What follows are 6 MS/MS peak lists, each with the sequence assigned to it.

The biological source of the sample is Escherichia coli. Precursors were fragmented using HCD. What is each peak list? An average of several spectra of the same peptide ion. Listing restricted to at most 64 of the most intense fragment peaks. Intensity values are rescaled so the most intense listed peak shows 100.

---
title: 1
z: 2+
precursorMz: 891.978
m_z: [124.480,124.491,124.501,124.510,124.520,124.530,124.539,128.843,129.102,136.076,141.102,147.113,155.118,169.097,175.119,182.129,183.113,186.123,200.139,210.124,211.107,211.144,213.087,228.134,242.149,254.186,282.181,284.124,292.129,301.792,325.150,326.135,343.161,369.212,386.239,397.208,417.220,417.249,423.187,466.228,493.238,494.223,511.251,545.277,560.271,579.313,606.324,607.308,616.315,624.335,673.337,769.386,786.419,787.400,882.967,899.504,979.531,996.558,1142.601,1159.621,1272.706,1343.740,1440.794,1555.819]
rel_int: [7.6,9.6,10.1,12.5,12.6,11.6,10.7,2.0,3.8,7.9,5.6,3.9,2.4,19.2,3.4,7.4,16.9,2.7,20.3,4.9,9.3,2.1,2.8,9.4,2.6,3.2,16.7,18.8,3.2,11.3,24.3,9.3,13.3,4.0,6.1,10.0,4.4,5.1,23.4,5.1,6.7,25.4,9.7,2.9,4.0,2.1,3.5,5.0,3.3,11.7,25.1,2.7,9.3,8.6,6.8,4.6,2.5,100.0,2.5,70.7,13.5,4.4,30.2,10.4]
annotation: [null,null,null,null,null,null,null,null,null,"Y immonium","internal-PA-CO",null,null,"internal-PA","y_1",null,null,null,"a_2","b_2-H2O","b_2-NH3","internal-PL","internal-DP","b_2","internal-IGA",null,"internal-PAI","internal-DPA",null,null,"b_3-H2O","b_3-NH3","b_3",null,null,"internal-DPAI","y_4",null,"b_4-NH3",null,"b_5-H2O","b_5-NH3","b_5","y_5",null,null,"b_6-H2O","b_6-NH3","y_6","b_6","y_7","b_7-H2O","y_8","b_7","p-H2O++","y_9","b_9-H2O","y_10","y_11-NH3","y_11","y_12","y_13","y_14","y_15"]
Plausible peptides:
1. QVDPAIYPLIGAQGQGR, 99%
Formula: C79H127N23O24 | Calculated mass: 1781.9424 Da | Share of listed intensity explained: 78%

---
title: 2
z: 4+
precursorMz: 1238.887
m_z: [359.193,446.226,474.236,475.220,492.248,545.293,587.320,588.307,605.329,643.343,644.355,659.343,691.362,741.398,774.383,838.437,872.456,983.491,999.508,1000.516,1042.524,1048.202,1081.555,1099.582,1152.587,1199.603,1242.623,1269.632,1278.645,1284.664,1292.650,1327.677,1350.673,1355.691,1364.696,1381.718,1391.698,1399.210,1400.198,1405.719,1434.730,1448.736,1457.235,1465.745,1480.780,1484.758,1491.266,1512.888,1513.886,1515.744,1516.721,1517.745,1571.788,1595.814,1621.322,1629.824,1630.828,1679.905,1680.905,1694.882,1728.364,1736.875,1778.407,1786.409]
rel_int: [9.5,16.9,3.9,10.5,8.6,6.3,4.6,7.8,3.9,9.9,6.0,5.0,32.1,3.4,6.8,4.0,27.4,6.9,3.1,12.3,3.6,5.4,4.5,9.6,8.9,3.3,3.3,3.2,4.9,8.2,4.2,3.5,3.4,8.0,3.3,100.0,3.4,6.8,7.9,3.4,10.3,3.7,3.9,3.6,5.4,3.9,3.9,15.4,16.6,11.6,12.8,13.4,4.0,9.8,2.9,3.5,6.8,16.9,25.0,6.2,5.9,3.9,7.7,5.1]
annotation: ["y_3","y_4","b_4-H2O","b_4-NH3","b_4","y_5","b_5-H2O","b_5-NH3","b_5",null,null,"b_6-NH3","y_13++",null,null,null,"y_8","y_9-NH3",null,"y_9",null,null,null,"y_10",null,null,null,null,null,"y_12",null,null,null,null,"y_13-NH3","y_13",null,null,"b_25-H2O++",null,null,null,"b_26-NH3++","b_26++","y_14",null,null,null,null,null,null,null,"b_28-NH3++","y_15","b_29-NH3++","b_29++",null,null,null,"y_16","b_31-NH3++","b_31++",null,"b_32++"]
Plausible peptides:
1. QTVYIASPESQQIHVWNLNHEGALTLTQVVDVPGQVQPMVVSPDK, 90%
Formula: C220H347N59O69S | Calculated mass: 4951.5178 Da | Share of listed intensity explained: 57%

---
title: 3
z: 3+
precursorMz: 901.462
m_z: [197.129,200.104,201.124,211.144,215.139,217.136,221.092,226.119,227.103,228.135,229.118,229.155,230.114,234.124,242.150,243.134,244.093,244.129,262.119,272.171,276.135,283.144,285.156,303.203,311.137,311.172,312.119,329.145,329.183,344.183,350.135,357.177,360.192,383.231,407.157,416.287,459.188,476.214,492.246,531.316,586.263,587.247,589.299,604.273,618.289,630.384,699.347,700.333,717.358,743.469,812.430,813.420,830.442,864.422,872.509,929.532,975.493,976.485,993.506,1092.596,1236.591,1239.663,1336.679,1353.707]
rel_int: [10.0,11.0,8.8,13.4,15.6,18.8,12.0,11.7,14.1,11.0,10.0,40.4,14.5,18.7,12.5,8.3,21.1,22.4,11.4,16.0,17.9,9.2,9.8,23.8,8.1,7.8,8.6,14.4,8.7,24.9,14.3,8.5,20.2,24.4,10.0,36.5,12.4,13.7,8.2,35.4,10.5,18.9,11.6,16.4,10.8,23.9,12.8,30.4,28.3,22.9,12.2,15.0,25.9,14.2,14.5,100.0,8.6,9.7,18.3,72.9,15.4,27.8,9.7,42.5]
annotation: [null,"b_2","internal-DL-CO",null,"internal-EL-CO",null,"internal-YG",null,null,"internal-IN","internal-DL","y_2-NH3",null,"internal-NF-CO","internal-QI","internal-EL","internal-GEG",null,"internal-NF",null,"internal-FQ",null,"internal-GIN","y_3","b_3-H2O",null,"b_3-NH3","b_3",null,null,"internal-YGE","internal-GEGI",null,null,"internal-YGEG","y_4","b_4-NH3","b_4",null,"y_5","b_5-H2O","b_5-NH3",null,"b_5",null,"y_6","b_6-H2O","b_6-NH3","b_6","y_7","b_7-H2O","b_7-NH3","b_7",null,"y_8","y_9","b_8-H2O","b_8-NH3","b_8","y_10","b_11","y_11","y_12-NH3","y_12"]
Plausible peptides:
1. QAEFQILYGEGINFYGELVDLGVK, 99%
Formula: C126H188N28O38 | Calculated mass: 2701.3639 Da | Share of listed intensity explained: 78%

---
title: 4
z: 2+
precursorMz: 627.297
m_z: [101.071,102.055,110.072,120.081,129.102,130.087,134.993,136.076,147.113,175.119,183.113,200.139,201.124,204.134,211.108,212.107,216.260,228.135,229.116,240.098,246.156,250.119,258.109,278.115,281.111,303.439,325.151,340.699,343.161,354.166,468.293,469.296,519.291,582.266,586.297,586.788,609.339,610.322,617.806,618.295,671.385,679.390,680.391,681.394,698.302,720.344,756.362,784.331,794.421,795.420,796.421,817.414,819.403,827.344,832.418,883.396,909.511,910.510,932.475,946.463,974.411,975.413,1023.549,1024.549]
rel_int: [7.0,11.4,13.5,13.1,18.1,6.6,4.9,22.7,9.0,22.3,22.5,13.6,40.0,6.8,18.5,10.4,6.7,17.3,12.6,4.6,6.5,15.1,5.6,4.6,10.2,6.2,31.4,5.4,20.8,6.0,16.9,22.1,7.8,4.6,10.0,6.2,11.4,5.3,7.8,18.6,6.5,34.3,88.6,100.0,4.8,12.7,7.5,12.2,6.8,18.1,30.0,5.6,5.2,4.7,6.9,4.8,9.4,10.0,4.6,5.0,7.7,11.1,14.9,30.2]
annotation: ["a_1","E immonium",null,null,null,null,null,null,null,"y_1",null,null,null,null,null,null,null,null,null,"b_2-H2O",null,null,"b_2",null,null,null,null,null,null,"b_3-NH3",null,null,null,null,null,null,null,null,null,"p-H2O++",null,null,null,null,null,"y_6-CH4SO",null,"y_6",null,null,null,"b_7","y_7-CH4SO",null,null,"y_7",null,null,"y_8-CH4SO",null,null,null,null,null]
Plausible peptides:
1. QELVSM[+15.9949]LM[+15.9949]DR, 90%
Formula: C50H88N14O19S2 | Calculated mass: 1252.5792 Da | Share of listed intensity explained: 13%

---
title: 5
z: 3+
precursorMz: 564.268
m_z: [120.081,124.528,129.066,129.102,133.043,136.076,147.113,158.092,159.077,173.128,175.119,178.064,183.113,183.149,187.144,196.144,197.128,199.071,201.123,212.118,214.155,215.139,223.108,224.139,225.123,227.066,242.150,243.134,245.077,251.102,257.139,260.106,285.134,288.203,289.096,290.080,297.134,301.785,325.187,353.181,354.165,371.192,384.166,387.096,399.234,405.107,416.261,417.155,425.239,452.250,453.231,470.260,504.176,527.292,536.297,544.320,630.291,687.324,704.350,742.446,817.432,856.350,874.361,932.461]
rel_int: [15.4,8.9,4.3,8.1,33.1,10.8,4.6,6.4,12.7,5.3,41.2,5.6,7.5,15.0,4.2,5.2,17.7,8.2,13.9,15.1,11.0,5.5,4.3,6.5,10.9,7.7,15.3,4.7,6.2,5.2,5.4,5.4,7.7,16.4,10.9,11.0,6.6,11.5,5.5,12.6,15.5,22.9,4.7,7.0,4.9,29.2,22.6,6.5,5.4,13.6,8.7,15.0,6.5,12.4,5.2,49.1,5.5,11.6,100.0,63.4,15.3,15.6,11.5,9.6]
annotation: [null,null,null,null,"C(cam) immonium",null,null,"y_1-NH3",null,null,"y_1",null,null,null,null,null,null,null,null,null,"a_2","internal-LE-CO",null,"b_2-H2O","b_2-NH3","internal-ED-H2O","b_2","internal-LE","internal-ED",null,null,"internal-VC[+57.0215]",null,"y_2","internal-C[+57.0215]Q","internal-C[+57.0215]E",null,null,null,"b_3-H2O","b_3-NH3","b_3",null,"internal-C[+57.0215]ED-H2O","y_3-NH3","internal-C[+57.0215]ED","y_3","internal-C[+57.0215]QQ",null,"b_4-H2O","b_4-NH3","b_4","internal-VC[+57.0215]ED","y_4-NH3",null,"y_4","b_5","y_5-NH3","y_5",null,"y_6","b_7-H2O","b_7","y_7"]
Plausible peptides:
1. QLEVC[+57.0215]EDIC[+57.0215]QQIR, 99%
Formula: C68H115N21O25S2 | Calculated mass: 1689.7814 Da | Share of listed intensity explained: 67%

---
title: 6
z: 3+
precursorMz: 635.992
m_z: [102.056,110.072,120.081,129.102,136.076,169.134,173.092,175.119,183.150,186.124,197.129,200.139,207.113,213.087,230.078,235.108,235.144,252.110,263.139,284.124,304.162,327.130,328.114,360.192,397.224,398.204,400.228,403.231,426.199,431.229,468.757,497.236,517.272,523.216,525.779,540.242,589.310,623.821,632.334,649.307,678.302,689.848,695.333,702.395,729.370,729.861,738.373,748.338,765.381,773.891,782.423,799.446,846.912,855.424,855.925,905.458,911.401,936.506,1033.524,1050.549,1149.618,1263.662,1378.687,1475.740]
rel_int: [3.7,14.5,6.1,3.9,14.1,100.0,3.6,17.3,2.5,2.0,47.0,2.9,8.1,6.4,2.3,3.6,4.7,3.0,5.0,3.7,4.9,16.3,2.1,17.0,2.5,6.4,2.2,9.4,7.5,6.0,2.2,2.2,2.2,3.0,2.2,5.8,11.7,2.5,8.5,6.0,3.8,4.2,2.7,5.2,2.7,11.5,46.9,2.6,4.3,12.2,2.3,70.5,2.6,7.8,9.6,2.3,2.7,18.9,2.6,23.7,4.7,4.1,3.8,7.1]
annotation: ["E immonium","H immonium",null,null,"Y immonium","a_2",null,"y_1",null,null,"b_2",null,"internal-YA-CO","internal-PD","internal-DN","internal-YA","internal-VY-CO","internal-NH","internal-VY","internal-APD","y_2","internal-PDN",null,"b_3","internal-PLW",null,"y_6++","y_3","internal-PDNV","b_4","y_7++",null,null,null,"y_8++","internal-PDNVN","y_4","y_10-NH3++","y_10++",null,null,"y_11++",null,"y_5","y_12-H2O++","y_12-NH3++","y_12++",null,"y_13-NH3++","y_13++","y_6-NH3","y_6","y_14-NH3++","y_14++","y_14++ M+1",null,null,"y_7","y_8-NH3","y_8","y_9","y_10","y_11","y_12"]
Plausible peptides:
1. PVYAPDNVNHPLWVER, 99%
Formula: C88H128N24O24 | Calculated mass: 1904.9533 Da | Share of listed intensity explained: 91%